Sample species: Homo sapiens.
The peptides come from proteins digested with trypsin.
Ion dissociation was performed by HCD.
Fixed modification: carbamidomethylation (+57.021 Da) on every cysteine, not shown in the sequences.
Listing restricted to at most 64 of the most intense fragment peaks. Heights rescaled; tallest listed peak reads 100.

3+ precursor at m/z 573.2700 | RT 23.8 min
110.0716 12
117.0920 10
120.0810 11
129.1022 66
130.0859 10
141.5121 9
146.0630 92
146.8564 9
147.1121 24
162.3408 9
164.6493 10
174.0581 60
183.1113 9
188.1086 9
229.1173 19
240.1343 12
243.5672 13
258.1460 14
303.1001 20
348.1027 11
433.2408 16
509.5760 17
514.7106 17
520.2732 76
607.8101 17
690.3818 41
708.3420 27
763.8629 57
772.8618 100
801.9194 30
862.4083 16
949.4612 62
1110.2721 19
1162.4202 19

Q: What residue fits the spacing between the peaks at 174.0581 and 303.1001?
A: The difference is 129.0420, which corresponds to glutamate (E), residue mass 129.0426.

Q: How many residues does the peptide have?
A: Number of residues: 16.

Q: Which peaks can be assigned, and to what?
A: y1 +K 147.1121 | y4 +GTQ 433.2408 | y5 +S 520.2732 | y7 +GL 690.3818 | y10 +SGD 949.4612 | y12++ +HK 607.8101 | y14++ +SN 708.3420 | y15++ +E 772.8618 | b1 +[Acetyl]-M 174.0581 | b2 +E 303.1001 | b9++ 514.7106 | y1-H2O 129.1022 | y1-NH3 130.0859 | y2-NH3 258.1460 | y15-H2O++ 763.8629 | a1 146.0630 | imm H 110.0716

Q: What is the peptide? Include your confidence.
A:
#1 [Acetyl]-MESNHKSGDGLSGTQK, probable

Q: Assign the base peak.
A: m/z 772.8618 is labelled y15++, which refers to the last 15 residues (ESNHKSGDGLSGTQK), charge 2+.

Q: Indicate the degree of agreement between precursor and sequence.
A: +8.4 ppm, based on a calculated m/z of 573.2652.

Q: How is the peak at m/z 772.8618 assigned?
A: The identity of the m/z 772.8618 peak is y15++: the last 15 residues (ESNHKSGDGLSGTQK), charge 2+.

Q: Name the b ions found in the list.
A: b1, b2 and b9.